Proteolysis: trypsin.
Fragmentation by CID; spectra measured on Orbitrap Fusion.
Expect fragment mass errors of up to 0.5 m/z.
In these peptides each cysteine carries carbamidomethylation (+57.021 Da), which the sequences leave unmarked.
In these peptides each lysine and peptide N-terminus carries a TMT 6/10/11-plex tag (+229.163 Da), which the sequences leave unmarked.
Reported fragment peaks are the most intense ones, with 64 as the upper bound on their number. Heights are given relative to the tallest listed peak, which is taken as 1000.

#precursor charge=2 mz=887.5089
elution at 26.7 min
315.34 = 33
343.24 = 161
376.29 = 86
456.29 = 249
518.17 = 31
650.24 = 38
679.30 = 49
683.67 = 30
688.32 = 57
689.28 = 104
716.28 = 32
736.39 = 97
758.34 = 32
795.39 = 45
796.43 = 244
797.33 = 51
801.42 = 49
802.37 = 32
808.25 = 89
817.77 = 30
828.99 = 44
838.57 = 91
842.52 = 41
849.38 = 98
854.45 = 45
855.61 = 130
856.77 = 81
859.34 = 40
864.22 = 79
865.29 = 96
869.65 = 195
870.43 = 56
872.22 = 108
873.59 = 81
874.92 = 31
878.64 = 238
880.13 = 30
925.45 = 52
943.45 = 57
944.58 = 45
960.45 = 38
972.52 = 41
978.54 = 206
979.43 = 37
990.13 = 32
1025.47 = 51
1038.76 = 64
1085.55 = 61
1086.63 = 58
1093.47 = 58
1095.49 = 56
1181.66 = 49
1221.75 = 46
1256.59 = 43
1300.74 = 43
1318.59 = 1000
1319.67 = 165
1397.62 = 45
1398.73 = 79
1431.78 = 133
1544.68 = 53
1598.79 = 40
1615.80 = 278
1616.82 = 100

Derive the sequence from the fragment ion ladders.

A precursor at m/z 887.5089 with charge 2+ means a neutral mass of 1773.003 Da.

y series from the C-terminal end, starting value H2O + H+ (19.018):
y1 376.29: +357.27 = K(+229.16)
y 679.30: +303.01 = a gap (could be F + R, or M(+15.99) + R, in either order)
y 736.39: +57.09 = G
y 849.38: +112.99 = L/I
y 978.54: +129.16 = E
y 1093.47: +114.93 = D
y 1221.75: +128.28 = Q
y 1318.59: +96.84 = P
y 1431.78: +113.19 = L/I
Beyond the last y ion, up to the whole peptide (MH+): 342.23 = L/I with the terminal +229.16

Here is the b series, read from the N-terminus and starting from a proton (1.007):
b1 343.24: +342.23 = L/I with the terminal +229.16
b2 456.29: +113.05 = L/I
b 796.43: +340.14 = a gap, left open
b 925.45: +129.02 = E
b 1095.49: +170.04 = a gap (could be A + V, or G + L/I, in either order)
b 1398.73: +303.24 = a gap (could be F + R, or M(+15.99) + R, in either order)
Delta mass, final b ion to full peptide (MH+ minus water): 357.27 = K(+229.16)

Together the steps give LLPQDELG(303.24 Da)K, with each open stretch written as its mass. L = Leu or Ile.

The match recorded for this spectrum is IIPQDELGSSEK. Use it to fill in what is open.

- SSE: calculated 303.107, observed 303.24
Whole peptide: calculated 1772.993 Da, measured 1773.003.

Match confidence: almost certain
Matched peaks:
* 315.34 = a1
* 343.24 = b1
* 376.29 = y1
* 456.29 = b2
* 679.30 = y4
* 716.28 = y11^2+
* 736.39 = y5
* 796.43 = b5
* 797.33 = b5 isotope
* 849.38 = y6
* 878.64 = prec-H2O^2+
* 925.45 = b6
* 960.45 = y7-H2O
* 978.54 = y7
* 979.43 = y7 isotope
* 1093.47 = y8
* 1095.49 = b8
* 1221.75 = y9
* 1300.74 = y10-H2O
* 1318.59 = y10
* 1319.67 = y10 isotope
* 1398.73 = b11
* 1431.78 = y11